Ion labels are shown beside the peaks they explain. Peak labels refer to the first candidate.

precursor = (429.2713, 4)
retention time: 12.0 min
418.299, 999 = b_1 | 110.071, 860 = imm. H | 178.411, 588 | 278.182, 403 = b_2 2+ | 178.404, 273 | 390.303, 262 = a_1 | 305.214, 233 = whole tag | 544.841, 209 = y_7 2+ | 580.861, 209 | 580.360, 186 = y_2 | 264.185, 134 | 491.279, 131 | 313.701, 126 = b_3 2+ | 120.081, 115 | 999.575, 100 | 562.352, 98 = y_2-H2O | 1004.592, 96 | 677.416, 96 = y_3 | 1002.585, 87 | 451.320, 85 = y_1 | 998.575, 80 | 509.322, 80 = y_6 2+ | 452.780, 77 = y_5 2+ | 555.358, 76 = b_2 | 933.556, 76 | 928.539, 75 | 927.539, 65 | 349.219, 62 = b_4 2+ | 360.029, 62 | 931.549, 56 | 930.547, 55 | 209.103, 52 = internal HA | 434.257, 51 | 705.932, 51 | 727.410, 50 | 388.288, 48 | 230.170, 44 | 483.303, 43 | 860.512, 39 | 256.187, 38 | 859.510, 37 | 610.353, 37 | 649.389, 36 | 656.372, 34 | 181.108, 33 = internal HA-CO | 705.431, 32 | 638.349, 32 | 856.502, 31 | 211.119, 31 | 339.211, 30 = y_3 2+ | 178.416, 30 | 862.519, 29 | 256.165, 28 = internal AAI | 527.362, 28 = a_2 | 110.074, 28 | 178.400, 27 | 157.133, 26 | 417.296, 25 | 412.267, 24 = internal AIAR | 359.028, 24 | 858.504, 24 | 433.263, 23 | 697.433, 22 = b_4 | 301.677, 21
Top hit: [TMTpro]-LHAAIARPEK[TMTpro], confident, 99%
Modified residues: a TMTpro tag on the N-terminus and a TMTpro tag on K10
Elemental formula: C65[13C]14H134N18[15N]4O19
Calculated monoisotopic mass: 1713.0547 Da
Share of listed intensity explained: 57%
Backbone bonds with an ion: 8 of 9
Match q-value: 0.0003
Protein: Palmitoyl-protein thioesterase ABHD10, mitochondrial (ABHD10, Q9NUJ1)
Location: 159-168
Precursor neutral mass: 1713.056 Da
Order not shown by the fragments: A6-R7

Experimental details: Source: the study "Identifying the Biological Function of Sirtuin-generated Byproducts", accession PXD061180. Material from Homo sapiens was analysed. Enzymatic digestion was performed using trypsin. These are HCD spectra acquired on Orbitrap Fusion Lumos.